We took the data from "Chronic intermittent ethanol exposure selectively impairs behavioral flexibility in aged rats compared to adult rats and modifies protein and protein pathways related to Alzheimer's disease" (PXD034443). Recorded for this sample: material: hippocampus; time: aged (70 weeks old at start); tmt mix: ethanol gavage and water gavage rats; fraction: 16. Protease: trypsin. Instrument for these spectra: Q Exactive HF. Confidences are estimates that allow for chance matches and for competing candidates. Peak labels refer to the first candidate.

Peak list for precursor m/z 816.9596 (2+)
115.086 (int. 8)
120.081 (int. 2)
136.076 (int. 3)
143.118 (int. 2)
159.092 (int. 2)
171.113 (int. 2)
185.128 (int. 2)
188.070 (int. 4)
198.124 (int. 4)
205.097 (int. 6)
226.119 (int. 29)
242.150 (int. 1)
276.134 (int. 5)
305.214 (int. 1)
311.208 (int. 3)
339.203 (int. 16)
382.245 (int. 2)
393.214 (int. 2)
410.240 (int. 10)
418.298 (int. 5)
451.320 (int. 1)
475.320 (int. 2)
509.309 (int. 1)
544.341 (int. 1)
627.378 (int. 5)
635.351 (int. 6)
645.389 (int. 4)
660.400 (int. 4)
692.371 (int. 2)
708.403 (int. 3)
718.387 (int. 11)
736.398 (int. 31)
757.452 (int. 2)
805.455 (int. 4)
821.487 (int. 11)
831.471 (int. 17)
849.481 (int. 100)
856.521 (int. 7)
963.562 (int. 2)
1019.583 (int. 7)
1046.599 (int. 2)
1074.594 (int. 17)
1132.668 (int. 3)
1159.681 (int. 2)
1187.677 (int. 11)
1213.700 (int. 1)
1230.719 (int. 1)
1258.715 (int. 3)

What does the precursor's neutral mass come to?
1631.905 Da, obtained as 2 × (m/z − 1.00728).

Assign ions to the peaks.
205.097 [y1 +W] | 276.134 [y2 +A] | 418.298 [b1 +[TMTpro]-L] | 475.320 [b2 +G] | 635.351 [b3 +C[Carbamidomethyl]] | 736.398 [b4 +T] | 849.481 [b5 +L] | 1074.594 [b7 +PQ] | 1187.677 [b8 +L] | 1258.715 [b9 +A] | 718.387 [b4-H2O] | 831.471 [b5-H2O] | 708.403 [a4] | 821.487 [a5] | 1046.599 [a7] | 1159.681 [a8] | 1230.719 [a9] | 143.118 [AV-CO internal] | 171.113 [AV internal] | 185.128 [LA internal] | 198.124 [PQ-CO internal] | 226.119 [PQ internal] | 242.150 [QL internal] | 339.203 [LPQ internal] | 410.240 [PQLA internal] | 509.309 [PQLAV internal] | 159.092 [imm(W)] | 305.214 [whole tag]

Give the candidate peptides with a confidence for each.
[TMTpro]-LGC[Carbamidomethyl]TLPQLAVAW (very high)

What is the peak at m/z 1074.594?
m/z 1074.594 = b7; the first 7 residues (LGCTLPQ), charge 1+.

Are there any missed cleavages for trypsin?
Missed sites: 0.

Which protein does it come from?
Voltage-gated potassium channel subunit beta-1 (Kcnab1, P63144), residues 333 to 344.

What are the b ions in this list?
b1, b2, b3, b4, b5, b7, b8 and b9.